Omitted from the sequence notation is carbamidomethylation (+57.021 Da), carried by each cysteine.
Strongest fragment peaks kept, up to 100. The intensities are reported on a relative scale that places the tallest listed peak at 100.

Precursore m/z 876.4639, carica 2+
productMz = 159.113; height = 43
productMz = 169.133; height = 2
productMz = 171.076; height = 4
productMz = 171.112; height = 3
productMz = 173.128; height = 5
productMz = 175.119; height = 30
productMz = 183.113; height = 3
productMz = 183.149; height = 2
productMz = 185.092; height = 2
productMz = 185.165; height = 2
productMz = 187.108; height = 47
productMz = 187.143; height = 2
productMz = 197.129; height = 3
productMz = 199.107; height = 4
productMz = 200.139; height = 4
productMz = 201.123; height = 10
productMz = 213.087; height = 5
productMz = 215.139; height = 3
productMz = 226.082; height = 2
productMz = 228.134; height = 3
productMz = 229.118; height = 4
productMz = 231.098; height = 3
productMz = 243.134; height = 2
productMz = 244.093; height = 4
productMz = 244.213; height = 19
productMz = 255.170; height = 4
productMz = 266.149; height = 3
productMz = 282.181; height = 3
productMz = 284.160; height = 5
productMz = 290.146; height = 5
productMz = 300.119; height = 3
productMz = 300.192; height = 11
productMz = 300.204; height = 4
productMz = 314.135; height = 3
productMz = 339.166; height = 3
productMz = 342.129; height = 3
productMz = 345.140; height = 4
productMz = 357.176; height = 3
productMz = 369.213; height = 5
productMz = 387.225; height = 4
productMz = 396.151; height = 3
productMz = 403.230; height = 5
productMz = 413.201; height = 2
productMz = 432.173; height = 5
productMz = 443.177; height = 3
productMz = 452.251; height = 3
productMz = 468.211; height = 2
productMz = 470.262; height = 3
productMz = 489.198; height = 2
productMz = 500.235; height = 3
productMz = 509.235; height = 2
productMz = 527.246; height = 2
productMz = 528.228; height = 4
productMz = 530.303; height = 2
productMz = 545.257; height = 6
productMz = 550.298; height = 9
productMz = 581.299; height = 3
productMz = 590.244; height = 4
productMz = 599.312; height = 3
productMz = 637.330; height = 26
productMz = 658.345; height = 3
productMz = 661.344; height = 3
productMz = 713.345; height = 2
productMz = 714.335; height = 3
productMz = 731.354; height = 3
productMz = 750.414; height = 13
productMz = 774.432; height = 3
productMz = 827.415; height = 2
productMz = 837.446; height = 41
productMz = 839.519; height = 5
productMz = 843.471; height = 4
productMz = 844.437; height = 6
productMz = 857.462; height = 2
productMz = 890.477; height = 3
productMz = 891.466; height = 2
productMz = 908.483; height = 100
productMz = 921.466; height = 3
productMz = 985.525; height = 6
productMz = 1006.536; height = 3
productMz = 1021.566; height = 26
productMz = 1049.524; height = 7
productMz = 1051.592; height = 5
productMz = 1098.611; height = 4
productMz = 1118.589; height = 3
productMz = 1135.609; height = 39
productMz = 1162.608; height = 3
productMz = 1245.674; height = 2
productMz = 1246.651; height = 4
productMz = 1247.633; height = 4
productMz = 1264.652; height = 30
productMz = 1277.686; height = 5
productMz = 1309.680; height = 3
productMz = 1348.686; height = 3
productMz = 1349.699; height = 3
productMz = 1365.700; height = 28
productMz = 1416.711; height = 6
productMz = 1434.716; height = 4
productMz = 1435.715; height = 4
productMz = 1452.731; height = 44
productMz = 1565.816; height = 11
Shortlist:
  SVLSTENIASLSFLDR (prob. 99%)
Molecular formula: C76H126N20O27
Error: +1.8 ppm
Share of listed intensity explained: 76%
Bonds covered: 14 of 15
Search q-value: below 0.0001
Source protein: Cell surface protease gp63, putative (EHI_200230, C4M7M4)
Organism: Entamoeba histolytica
Fragment matches:
159.113,a2
173.128,internal-LS-CO
175.119,y1
183.113,internal-LS-H2O
187.108,b2
200.139,internal-NI-CO
201.123,internal-LS
213.087,internal-TE-H2O
226.082,internal-EN-H2O
228.134,internal-NI
229.118,internal-LD
231.098,internal-TE
244.093,internal-EN
282.181,b3-H2O
290.146,y2
300.192,b3
339.166,internal-ENI-H2O
345.140,internal-TEN
357.176,internal-ENI
369.213,b4-H2O
387.225,b4
403.230,y3
432.173,internal-STEN
470.262,b5-H2O
550.298,y4
637.330,y5
713.345,b7-H2O
714.335,b7-NH3
731.354,b7
750.414,y6
827.415,b8-NH3
837.446,y7
844.437,b8
890.477,y8-H2O
908.483,y8
1021.566,y9
1118.589,y10-NH3
1135.609,y10
1246.651,y11-H2O
1247.633,y11-NH3
1264.652,y11
1349.699,b13
1365.700,y12
1434.716,y13-H2O
1435.715,y13-NH3
1452.731,y13
1565.816,y14

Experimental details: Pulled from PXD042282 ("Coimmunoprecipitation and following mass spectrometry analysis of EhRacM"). Source organism: Entamoeba histolytica HM-1:IMSS. Peptides were produced with trypsin as the protease. The experiment used Orbitrap Fusion Lumos as its mass spectrometer.